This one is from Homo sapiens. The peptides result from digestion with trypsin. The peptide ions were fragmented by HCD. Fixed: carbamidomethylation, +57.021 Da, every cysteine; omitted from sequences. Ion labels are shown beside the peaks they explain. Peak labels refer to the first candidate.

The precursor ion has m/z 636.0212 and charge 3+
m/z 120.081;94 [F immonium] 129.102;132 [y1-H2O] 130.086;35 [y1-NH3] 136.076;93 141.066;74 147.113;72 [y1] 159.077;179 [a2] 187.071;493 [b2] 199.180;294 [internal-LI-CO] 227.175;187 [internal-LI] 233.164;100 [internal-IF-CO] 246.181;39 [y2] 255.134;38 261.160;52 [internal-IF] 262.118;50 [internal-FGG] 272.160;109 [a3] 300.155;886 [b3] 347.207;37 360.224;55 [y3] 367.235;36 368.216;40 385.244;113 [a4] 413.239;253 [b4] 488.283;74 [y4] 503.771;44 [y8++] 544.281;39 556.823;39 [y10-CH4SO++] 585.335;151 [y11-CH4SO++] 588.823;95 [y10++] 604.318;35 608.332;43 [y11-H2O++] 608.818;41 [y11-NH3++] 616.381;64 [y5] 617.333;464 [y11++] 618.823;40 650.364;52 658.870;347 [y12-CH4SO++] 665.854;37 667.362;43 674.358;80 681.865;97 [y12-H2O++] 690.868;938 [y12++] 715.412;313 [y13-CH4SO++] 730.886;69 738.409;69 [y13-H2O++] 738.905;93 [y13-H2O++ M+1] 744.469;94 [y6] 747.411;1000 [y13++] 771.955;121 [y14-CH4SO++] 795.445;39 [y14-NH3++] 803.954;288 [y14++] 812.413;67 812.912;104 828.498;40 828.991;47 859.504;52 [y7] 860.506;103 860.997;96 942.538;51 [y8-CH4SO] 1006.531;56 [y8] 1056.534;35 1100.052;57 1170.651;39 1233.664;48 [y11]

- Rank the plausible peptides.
  1. GELIIFGGLM(ox)DKKQNVK	very strong